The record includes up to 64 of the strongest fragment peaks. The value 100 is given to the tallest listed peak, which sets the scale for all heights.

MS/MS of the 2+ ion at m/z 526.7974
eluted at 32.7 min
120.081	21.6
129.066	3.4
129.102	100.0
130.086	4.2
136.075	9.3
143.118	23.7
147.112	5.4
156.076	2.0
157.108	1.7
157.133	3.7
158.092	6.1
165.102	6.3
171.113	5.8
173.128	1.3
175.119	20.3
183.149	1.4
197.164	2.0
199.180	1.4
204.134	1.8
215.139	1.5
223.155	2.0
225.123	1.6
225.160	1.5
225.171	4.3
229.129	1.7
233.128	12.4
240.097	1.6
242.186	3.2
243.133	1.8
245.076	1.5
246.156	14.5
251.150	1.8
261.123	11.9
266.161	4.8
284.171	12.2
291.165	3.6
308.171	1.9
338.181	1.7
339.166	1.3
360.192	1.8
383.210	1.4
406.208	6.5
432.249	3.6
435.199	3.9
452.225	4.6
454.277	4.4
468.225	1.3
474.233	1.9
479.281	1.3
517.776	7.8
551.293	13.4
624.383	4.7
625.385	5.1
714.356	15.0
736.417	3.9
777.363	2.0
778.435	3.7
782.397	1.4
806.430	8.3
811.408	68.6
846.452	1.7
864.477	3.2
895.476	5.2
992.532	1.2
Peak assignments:
175.12 y(1) +R
338.18 y(2) +Y
452.23 y(3) +N
551.29 y(4) +V
714.36 y(5) +Y
811.41 y(6) +P
406.21 y(6) 2+
242.19 b(2) +LK
157.11 y(1)-H2O
158.09 y(1)-NH3
435.20 y(3)-NH3
225.16 b(2)-NH3
360.19 int. PYV
474.23 int. PYVN
136.08 imm Y
Top hit: LKPYVNYR (almost certain, 99%)
Modifications: none; Calculated mass: 1051.5815 Da; Precursor error: -1.2 ppm; Bond coverage: 6 of 7; Taxon: Mus musculus; Residues whose order the peaks leave open: L1-K2

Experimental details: The biological source of the sample is Mus musculus. Sample details: strain: Neuro-2a; material: cell lysate pulldown; genotype: GFP-ataxin-1[85Q] expression; treatment: arsenite; dose: 300 uM; time: 1 h arsenite after 24 h transfection; extract: GFP-trap pulldown. Proteolytic enzyme: trypsin. The data come from Q Exactive.